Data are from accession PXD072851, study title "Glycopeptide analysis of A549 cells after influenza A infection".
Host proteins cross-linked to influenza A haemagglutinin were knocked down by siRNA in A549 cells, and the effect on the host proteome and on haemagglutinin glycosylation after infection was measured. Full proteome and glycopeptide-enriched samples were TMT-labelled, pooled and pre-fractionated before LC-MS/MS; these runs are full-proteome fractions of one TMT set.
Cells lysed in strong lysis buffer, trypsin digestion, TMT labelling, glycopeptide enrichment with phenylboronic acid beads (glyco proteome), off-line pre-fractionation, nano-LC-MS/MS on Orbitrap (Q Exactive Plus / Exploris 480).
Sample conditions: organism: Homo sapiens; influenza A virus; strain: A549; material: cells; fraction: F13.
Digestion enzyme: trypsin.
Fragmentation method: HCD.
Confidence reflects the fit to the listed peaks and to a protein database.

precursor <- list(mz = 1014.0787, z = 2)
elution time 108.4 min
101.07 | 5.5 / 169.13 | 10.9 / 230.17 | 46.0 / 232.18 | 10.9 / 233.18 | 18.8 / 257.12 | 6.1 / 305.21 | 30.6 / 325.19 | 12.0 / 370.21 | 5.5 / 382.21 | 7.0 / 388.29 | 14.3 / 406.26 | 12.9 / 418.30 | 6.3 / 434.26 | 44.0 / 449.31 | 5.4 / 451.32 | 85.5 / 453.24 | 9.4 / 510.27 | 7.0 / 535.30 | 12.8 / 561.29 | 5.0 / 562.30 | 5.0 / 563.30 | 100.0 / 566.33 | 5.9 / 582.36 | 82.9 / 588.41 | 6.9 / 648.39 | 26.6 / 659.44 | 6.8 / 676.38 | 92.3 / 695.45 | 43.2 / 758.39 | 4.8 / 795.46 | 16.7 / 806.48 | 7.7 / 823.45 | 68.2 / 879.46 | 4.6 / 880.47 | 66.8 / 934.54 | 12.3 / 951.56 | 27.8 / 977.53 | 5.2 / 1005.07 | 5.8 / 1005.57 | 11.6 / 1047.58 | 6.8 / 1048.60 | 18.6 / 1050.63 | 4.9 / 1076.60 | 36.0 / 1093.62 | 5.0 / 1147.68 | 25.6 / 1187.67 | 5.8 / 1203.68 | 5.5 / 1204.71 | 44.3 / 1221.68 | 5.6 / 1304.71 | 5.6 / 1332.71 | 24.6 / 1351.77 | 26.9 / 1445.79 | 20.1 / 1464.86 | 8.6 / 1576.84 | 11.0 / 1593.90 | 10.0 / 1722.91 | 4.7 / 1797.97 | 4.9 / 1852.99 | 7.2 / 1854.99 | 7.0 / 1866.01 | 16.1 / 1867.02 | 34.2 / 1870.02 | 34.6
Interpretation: (tmtpro)-EEIFGPVQQIMK(tmtpro)
P(correct): 99%
Modifications: a TMTpro tag on the N-terminus and a TMTpro tag on K12
Chemical formula: C80[13C]14H153N17[15N]4O25S
Theoretical neutral mass: 2026.1418 Da
Explained intensity: 79%
Precursor neutral mass: 2026.143 Da
Marked peaks:
y1: 451.32
y2: 582.36
y3: 695.45
y5: 951.56
y6: 1050.63
y7: 1147.68
y8: 1204.71
y9: 1351.77
y10: 1464.86
y11: 1593.90
b1: 434.26
b2: 563.30
b3: 676.38
b4: 823.45
b5: 880.47
b6: 977.53
b7: 1076.60
b9: 1332.71
b10: 1445.79
b11: 1576.84
y4-NH3: 806.48
y5-NH3: 934.54
y8-NH3: 1187.67
a1: 406.26
a2: 535.30
a3: 648.39
a4: 795.46
a7: 1048.60
a9: 1304.71
precursor-H2O++: 1005.07
precursor-NH3++: 1005.57
internal-QQ: 257.12
internal-PVQ: 325.19
internal-QQI: 370.21
internal-GPVQ: 382.21
internal-PVQQ: 453.24
internal-PVQQI: 566.33
Q immonium: 101.07
tag ion: 305.21